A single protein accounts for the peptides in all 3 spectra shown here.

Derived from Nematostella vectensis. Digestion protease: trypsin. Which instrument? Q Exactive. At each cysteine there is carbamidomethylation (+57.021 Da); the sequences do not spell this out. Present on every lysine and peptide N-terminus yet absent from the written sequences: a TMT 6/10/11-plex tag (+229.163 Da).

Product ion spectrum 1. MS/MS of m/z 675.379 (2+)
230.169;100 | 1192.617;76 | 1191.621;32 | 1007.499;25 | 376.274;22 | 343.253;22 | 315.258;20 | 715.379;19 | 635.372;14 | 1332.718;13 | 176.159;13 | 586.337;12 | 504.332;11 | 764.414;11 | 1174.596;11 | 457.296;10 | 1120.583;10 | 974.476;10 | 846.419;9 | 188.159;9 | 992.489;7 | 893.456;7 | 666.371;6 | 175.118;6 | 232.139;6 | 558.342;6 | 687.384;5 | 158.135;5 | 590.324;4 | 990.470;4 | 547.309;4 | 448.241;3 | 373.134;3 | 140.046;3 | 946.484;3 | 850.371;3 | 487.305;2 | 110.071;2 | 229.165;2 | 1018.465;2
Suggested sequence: INEEMQK, confident
Peaks accounted for: 230.169 is tag ion; 315.258 is a1; 343.253 is b1; 373.134 is int NEE; 376.274 is y1; 457.296 is b2; 487.305 is y2-NH3; 504.332 is y2; 558.342 is a3; 586.337 is b3; 635.372 is y3; 666.371 is prec-H2O(2+); 687.384 is a4; 715.379 is b4; 764.414 is y4; 846.419 is b5; 893.456 is y5; 946.484 is a6; 974.476 is b6; 990.470 is y6-NH3; 1007.499 is y6

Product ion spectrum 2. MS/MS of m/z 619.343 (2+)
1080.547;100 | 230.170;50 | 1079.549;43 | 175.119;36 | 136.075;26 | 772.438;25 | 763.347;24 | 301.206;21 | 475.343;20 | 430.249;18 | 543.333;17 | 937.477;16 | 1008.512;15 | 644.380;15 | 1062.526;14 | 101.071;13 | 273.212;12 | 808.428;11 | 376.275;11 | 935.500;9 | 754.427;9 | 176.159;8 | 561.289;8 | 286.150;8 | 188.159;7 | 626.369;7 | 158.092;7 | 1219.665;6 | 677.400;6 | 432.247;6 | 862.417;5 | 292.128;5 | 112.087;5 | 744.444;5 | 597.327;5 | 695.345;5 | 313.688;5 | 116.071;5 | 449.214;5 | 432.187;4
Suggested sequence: AELTQYQR, confident
Peaks accounted for: 101.071 is Q immonium; 112.087 is R-NH3 immonium; 136.075 is Y immonium; 158.092 is y1-NH3; 175.119 is y1; 230.170 is tag ion; 273.212 is a1; 286.150 is y2-NH3; 301.206 is b1; 430.249 is b2; 449.214 is y3-NH3; 543.333 is b3; 626.369 is b4-H2O; 644.380 is b4; 695.345 is y5; 744.444 is a5; 754.427 is b5-H2O; 772.438 is b5; 808.428 is y6; 935.500 is b6; 937.477 is y7

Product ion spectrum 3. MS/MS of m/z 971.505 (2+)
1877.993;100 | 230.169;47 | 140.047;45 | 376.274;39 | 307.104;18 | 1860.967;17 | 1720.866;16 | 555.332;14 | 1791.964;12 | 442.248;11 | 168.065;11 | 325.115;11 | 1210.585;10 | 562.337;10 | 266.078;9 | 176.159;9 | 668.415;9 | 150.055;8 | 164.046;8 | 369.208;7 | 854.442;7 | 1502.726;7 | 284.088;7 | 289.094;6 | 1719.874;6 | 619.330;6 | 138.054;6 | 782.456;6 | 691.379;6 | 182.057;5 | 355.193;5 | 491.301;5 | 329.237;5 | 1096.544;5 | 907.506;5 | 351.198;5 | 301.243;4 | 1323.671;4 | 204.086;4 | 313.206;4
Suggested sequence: M(+15.99)ELINNQYEADK, confident
Peaks accounted for: 230.169 is tag ion; 376.274 is y1; 442.248 is b2-CH4SO; 491.301 is y2; 555.332 is b3-CH4SO; 562.337 is y3; 619.330 is b3; 668.415 is b4-CH4SO; 691.379 is y4; 782.456 is b5-CH4SO; 854.442 is y5; 1096.544 is y7; 1210.585 is y8; 1323.671 is y9; 1502.726 is b11-CH4SO

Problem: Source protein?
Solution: Coiled-coil domain-containing protein 93 (NEMVEDRAFT_v1g90329, A7RQW5).

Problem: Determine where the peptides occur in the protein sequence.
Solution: INEEMQK (349-355), MELINNQYEADK (421-432), AELTQYQR (463-470).

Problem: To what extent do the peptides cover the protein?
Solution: 27 of its 604 residues (4%).